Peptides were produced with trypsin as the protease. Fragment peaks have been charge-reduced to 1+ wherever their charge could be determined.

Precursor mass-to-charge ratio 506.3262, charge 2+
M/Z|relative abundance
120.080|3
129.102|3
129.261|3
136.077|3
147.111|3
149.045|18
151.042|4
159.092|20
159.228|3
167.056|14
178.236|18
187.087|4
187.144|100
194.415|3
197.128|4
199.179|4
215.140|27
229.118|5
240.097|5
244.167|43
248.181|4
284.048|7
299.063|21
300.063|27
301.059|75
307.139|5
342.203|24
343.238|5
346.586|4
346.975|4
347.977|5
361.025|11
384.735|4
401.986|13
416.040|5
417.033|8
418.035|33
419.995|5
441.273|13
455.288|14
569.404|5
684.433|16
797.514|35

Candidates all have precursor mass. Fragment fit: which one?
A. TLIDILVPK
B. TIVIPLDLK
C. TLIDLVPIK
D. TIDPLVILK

Answer: A, TLIDILVPK. b and y ions that find a matching peak: 7 for A, 3 for B, 5 for C and 3 for D.

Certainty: high, 99%
Labelled peaks:
129.102  y1-H2O
147.111  y1
187.144  a2
197.128  b2-H2O
215.140  b2
244.167  y2
342.203  int(LID)
343.238  y3
441.273  int(DILV)
455.288  int(LIDI)
569.404  y5
684.433  y6
797.514  y7